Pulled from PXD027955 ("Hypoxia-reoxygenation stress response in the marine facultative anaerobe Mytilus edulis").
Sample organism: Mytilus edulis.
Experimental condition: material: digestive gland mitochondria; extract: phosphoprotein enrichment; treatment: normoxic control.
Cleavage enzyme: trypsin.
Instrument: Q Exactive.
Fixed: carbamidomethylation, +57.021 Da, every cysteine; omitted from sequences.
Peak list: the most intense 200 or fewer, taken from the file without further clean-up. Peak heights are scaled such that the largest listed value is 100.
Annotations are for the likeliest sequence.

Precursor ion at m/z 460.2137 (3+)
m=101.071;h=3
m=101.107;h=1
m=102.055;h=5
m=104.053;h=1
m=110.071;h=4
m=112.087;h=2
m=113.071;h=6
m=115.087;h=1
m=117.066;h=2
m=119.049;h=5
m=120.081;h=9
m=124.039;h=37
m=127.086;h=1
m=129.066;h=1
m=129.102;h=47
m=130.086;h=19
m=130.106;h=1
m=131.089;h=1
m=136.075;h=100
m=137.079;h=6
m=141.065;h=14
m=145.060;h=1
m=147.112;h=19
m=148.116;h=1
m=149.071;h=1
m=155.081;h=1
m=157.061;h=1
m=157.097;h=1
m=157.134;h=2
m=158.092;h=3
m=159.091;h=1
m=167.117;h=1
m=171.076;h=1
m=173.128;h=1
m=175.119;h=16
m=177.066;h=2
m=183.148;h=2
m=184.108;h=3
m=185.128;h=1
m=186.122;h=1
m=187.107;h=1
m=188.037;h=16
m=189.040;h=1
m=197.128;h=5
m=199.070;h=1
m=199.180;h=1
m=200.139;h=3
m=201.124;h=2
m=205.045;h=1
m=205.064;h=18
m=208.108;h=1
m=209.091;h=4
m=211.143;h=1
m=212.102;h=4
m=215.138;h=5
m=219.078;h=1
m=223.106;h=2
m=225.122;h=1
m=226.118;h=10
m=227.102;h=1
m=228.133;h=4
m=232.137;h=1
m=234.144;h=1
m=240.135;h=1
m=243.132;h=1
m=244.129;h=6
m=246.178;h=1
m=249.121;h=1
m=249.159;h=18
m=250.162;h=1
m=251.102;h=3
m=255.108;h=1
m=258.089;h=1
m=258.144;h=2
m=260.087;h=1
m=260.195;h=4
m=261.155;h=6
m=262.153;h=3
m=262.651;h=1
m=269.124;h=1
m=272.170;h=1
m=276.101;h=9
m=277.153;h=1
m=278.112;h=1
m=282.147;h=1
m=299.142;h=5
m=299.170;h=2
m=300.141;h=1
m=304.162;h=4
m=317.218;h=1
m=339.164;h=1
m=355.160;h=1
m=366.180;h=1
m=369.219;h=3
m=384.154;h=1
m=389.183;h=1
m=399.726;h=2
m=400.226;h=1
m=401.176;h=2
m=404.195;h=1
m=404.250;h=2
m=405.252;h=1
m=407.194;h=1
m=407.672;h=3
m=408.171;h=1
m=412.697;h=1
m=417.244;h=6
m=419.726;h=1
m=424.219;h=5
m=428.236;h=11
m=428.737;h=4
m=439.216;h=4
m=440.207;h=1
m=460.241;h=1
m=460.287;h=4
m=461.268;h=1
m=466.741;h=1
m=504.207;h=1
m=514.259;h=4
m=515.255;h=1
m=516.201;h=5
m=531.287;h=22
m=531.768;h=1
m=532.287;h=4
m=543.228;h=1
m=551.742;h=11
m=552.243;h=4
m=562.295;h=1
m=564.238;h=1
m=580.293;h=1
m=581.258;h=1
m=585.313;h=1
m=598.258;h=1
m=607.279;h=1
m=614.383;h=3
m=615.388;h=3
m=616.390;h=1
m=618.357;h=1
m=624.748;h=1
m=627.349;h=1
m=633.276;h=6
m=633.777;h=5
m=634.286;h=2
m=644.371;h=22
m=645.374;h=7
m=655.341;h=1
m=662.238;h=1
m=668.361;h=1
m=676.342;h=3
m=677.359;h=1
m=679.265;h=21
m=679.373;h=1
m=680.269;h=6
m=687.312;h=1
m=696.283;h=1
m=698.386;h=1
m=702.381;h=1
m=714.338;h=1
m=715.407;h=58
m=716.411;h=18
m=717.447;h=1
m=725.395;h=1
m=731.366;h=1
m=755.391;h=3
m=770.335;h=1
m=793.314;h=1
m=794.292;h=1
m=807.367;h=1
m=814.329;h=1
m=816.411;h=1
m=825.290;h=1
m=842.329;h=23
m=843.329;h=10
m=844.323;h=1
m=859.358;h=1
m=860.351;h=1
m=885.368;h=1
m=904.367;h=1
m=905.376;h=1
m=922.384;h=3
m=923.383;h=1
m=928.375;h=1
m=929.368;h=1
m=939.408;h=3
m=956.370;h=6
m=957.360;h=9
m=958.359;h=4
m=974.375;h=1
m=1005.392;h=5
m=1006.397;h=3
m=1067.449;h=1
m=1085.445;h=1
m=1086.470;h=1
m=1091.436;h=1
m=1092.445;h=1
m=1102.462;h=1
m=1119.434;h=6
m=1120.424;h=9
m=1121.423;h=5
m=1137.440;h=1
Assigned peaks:
- y1, 147.112
- y2, 261.155
- y3, 424.219
- y6++, 412.697
- y7, 939.408
- y8++, 551.742
- y9++, 633.276
- b2, 277.153
- y1-H2O, 129.102
- y1-NH3, 130.086
- y2-NH3, 244.129
- y3-NH3, 407.194
- y6-NH3, 807.367
- y7-NH3, 922.384
- y8-NH3, 1085.445
- y8-NH3++, 543.228
- a2, 249.159
- int DRE, 401.176
- int DRED, 516.201
- int YDRE, 564.238
- int YYDR, 598.258
- imm. K, 101.107
- imm. E, 102.055
- imm. R-NH3, 112.087
- imm. Y, 136.075
- y1-H2O 13C, 130.106
- y1-NH3 13C, 131.089
- imm. Y 13C, 137.079
- y1 13C, 148.116
- a2 13C, 250.162
- y8++ 13C, 552.243
- y9++ 13C, 633.777
- y7-NH3 13C, 923.383
Rank 1: LYYDREDYNK (very strong, 99%)
Formula: C62H87N15O21
Error: -0.6 ppm
Explained intensity: 32%
Backbone bonds with an ion: 7 of 9
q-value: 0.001
Protein match: COP9 signalosome complex subunit 2 (MEDL_5349, A0A8S3Q247)
Position in protein: 152-161
Taxon: Mytilus edulis
Neutral mass: 1377.619 Da
Residues whose order the peaks leave open: R5-D7